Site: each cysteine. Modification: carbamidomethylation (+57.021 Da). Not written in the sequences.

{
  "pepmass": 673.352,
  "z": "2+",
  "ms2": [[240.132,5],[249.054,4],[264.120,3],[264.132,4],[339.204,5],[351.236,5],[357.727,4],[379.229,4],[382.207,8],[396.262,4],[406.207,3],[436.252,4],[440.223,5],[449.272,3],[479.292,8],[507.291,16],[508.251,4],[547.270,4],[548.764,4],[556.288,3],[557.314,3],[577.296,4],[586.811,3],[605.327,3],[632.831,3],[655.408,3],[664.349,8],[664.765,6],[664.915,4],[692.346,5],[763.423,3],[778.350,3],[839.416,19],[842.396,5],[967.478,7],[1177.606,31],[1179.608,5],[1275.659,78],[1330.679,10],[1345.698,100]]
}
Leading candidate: APPLQFHPEGPR (fairly high, 90%)
Modifications: none; Monoisotopic mass: 1344.6939 Da; Bonds covered: 4 of 11; Measured neutral mass: 1344.689 Da
Fragment ions: 339.204 (int. PLQ) | 351.236 (a4) | 379.229 (b4) | 436.252 (int. PPLQ) | 440.223 (y4-18) | 507.291 (b5) | 577.296 (b11-18(2+)) | 664.349 (parent-18(2+)) | 692.346 (y6) | 839.416 (y7) | 967.478 (y8) | 1177.606 (y10) | 1345.698 (parent)

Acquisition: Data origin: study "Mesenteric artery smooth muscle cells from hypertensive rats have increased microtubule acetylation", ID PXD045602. The sample originates from Rattus norvegicus. Sample details: material: mesenteric artery; extract: anti-acetylated tubulin immunoprecipitation, trypsin and Glu-C digest. The digest was prepared with trypsin. Instrument used: timsTOF Pro. Fragment m/z values are singly charged equivalents where a charge could be assigned, and as recorded otherwise.